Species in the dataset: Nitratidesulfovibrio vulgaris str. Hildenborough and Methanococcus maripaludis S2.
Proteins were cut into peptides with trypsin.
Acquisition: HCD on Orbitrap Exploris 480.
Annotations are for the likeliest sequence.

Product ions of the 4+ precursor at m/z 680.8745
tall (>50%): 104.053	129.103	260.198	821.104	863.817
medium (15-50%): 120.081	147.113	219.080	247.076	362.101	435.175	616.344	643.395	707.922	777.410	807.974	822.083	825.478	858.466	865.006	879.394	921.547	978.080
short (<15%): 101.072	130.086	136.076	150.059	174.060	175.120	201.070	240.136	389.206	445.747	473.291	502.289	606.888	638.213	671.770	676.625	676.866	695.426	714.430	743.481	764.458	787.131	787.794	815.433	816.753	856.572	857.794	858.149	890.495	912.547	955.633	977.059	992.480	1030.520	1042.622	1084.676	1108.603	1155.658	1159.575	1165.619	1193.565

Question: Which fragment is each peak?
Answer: Imm-M at 104.053 | Imm-F at 120.081 | y1-H2O at 129.103 | y1-NH3 at 130.086 | y1 at 147.113 | a2 at 219.080 | b2 at 247.076 | y2 at 260.198 | b3 at 362.101 | y10^2 at 606.888 | b5 at 638.213 | parent-NH3^4 at 676.625 | y12^2 at 707.922 | y6 at 743.481 | y13^2 at 764.458 | y20^3 at 787.131 | y14^2 at 807.974 | b21^3 at 821.104 | y21^3 at 825.478 | y7 at 856.572 | y22^3 at 863.817 | y15^2 at 865.006 | b7 at 879.394 | y16-H2O^2 at 912.547 | y16^2 at 921.547 | y8 at 955.633 | y17^2 at 978.080 | b8 at 992.480 | y9 at 1084.676 | b10 at 1193.565

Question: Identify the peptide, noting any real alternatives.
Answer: MDDFEKIINSLSDKEVILRVDLK
Certainty: 99%

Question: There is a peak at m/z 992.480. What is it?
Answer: For m/z 992.480, the assignment is b8: the first 8 residues (MDDFEKII), charge 1+.